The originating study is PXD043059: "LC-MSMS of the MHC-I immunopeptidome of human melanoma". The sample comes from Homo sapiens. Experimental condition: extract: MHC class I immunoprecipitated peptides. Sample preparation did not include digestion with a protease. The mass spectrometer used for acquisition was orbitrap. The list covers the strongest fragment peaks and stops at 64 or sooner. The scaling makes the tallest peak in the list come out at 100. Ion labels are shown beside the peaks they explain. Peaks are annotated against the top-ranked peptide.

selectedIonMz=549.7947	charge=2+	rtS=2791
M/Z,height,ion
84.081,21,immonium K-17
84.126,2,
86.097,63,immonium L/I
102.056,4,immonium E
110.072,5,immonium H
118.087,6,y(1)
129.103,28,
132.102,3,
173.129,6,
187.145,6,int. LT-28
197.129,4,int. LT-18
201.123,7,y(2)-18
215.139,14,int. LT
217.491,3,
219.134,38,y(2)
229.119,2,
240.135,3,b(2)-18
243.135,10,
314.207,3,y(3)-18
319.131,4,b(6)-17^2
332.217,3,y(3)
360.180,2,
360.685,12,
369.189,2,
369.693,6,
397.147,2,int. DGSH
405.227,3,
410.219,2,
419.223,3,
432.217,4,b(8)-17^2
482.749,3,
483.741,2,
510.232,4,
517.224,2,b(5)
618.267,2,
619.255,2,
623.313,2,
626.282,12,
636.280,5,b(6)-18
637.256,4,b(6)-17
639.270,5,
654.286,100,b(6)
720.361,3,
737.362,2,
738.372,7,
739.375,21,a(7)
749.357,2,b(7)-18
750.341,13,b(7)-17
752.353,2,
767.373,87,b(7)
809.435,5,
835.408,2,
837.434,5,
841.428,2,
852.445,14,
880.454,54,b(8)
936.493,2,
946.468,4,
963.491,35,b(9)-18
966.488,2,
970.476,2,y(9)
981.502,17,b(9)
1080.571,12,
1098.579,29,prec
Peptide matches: {"KEDGSHILTV": "99%"}
PTMs: none
Cleavages seen: 6 of 9
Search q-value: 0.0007
From protein: DmX-like protein 2 (DMXL2, Q8TDJ6)
Location: 1176-1185
Observed mass: 1097.575 Da